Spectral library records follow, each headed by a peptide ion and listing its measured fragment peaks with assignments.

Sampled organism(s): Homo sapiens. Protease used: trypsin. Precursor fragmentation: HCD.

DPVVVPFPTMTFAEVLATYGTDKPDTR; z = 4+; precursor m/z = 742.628
104.053/32 imm. M
120.081/100 imm. F
136.076/11 imm. Y
167.055/29
171.149/18
181.097/11
185.092/23 a2
213.087/34 b2
217.134/20 PF-CO internal
221.129/12
245.129/23 PF internal
276.167/91 y2
299.062/87
312.155/74 b3
355.070/25
359.029/37
411.224/95 b4
488.246/19 y4
510.293/93 b5
577.277/21 y10(2+)
583.799/20
612.795/36 y11(2+)
669.337/49 y12(2+)
718.870/22 y13(2+)
739.033/15
754.411/25 b7
783.391/53 y14(2+)
814.398/11 y7-H2O
818.911/80 y15(2+)
889.431/20 y8
892.446/55 y16(2+)
942.968/40 y17(2+)
1008.485/28 y18(2+)
1052.497/10 y9
1059.521/11
1098.528/22 y20-H2O(2+)
1108.037/24
1153.541/24 y10
1220.593/10 y22-H2O(2+)
1224.580/11 y11
Conf.: 99%